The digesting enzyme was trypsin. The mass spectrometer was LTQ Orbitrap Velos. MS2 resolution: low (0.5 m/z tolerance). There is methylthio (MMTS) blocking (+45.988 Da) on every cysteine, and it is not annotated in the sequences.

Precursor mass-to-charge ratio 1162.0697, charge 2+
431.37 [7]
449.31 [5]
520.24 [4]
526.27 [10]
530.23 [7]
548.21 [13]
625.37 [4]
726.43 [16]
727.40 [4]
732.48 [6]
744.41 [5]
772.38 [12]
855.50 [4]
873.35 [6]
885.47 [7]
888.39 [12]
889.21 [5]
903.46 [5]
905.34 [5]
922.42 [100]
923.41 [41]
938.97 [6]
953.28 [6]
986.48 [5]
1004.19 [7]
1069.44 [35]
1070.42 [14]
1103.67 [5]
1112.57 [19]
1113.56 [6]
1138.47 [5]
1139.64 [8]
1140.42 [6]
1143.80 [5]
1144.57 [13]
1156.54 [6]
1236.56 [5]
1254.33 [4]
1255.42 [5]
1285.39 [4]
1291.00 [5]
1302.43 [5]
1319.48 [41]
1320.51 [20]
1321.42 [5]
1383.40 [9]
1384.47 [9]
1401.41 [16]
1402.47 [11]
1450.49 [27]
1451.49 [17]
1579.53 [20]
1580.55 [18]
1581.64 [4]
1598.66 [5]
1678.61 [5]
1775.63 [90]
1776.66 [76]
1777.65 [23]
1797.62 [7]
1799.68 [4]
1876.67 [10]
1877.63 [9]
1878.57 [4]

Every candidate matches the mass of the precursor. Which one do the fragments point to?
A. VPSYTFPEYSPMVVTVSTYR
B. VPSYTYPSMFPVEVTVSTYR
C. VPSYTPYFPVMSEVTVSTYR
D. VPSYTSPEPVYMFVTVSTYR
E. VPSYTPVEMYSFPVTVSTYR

It's E: VPSYTPVEMYSFPVTVSTYR.

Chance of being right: 0.99
Peaks accounted for: 520.24: a5 | 526.27: y4 | 530.23: b5-H2O | 548.21: b5 | 625.37: y5 | 744.41: b7 | 873.35: b8 | 888.39: y15²⁺ | 905.34: y8-NH3 | 922.42: y8 | 923.41: y8 iso1 | 938.97: y16²⁺ | 986.48: b9-H2O | 1004.19: b9 | 1069.44: y9 | 1070.42: y9 iso1 | 1112.57: y19²⁺ | 1138.47: y10-H2O | 1156.54: y10 | 1236.56: b11-H2O | 1254.33: b11 | 1302.43: y11-NH3 | 1319.48: y11 | 1320.51: y11 iso1 | 1383.40: b12-H2O | 1401.41: b12 | 1402.47: b12 iso1 | 1450.49: y12 | 1451.49: y12 iso1 | 1579.53: y13 | 1580.55: y13 iso1 | 1678.61: y14 | 1775.63: y15 | 1776.66: y15 iso1 | 1797.62: b16 | 1876.67: y16 | 1877.63: y16 iso1